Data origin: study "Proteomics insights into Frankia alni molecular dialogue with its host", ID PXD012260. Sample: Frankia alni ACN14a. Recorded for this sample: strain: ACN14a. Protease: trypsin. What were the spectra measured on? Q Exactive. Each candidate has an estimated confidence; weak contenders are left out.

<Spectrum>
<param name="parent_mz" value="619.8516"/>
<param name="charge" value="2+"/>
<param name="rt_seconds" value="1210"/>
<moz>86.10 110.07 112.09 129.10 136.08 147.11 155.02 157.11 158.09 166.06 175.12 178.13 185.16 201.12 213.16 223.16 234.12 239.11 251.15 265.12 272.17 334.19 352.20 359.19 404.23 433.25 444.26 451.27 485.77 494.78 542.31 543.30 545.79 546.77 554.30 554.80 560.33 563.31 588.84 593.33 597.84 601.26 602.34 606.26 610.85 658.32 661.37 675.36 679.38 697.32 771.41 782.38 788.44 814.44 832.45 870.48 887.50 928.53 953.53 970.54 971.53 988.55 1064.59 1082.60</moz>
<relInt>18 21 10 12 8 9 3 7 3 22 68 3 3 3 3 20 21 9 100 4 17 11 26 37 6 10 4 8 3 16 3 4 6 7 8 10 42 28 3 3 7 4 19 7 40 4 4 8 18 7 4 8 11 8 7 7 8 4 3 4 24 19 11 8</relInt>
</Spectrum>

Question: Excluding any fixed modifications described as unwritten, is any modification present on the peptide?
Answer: No, there is none to report.

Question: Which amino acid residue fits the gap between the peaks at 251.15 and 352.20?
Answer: They sit 101.05 apart, and that matches threonine (T) (residue mass 101.05).

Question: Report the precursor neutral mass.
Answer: Evaluating 2 × (m/z − 1.00728) gives 1237.689 Da.

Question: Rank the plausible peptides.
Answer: LHTVLDATGRR (confidence 99%)

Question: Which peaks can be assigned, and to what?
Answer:
- y1, 175.12
- y5, 560.33
- y6, 675.36
- y7, 788.44
- y8, 887.50
- y8 2+, 444.26
- y9, 988.55
- y9 2+, 494.78
- y10 2+, 563.31
- b2, 251.15
- b3, 352.20
- b4, 451.27
- b6, 679.38
- b10, 1064.59
- y1-H2O, 157.11
- y1-NH3, 158.09
- y5-H2O, 542.31
- y5-NH3, 543.30
- y6-NH3, 658.32
- y7-NH3, 771.41
- y8-NH3, 870.48
- y9-H2O, 970.54
- y9-NH3, 971.53
- y9-H2O 2+, 485.77
- y10-H2O 2+, 554.30
- y10-NH3 2+, 554.80
- b3-H2O, 334.19
- b4-H2O, 433.25
- b6-H2O, 661.37
- a2, 223.16
- parent-H2O 2+, 610.85
- internal-VL-CO, 185.16
- internal-TV, 201.12
- internal-VL, 213.16
- internal-HT, 239.11
- L/I immonium, 86.10
- H immonium, 110.07
- R-NH3 immonium, 112.09